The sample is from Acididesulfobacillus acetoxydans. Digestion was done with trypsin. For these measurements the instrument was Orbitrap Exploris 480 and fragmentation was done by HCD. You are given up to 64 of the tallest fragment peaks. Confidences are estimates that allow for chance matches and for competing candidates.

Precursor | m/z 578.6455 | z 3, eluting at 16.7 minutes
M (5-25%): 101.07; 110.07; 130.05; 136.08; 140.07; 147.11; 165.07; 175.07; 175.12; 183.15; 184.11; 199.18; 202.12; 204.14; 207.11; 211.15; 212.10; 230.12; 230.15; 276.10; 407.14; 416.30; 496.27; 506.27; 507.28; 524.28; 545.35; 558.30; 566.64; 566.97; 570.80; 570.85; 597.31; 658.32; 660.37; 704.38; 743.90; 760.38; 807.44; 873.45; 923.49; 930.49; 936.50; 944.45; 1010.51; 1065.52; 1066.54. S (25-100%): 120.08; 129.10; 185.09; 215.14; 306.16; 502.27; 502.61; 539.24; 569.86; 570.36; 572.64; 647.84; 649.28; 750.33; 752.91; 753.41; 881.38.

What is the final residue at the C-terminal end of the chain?
R, arginine.

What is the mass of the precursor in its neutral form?
First m/z − 1.00728, then × 3: 1732.915 Da.

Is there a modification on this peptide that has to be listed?
Nope.

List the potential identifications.
1. QTPLTKEEFDEIKR | 0.99

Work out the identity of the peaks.
101.07 a1+, 120.08 F immonium, 175.12 y1+, 202.12 a2+, 212.10 b2-H2O+, 230.12 b2+, 416.30 y3+, 502.27 y12+++, 502.61 y12+++ 13C, 545.35 y4+, 572.64 precursor-H2O+++, 597.31 y9++, 647.84 y10++, 660.37 y5+, 704.38 y11++, 743.90 y12-H2O++, 752.91 y12++, 753.41 y12++ 13C, 807.44 y6+, 936.50 y7+, 1065.52 y8+